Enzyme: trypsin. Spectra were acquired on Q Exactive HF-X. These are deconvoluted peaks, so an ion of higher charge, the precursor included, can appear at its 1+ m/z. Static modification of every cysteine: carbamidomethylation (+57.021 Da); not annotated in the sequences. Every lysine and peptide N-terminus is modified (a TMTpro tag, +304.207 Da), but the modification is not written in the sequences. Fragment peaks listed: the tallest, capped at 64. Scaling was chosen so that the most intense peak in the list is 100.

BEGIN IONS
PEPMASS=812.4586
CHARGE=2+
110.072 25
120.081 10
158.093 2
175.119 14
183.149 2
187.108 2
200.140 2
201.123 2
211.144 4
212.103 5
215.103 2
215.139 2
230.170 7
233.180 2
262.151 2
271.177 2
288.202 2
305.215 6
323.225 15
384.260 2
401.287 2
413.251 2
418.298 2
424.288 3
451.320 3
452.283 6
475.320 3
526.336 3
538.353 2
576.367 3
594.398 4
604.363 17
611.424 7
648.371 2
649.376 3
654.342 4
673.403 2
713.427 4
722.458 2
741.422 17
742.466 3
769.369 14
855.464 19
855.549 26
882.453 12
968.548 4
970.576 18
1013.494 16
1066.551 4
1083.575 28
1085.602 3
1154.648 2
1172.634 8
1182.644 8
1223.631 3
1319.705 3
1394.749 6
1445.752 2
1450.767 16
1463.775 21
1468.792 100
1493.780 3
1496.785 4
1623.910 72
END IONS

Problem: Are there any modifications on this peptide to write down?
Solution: No reportable modification.

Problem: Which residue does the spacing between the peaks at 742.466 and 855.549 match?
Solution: It works out to 113.083, which fits leucine or isoleucine (L/I) (residue mass 113.084).

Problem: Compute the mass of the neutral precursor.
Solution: 1622.903 Da. Working: subtract the proton mass 1.00728 from the m/z, then multiply by 2.

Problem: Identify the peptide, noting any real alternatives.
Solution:
#1 FSDDIMPLLLR | 99%

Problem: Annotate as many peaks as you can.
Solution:
mz,ion
120.081,imm. F
158.093,y1-NH3
175.119,y1
271.177,y2-NH3
288.202,y2
305.215,cleaved tag
384.260,y3-NH3
401.287,y3
424.288,a1
452.283,b1
594.398,y5-NH3
611.424,y5
654.342,b3
742.466,y6
769.369,b4
855.549,y7
882.453,b5
970.576,y8
1013.494,b6
1085.602,y9
1172.634,y10
1223.631,b8
1623.910,precursor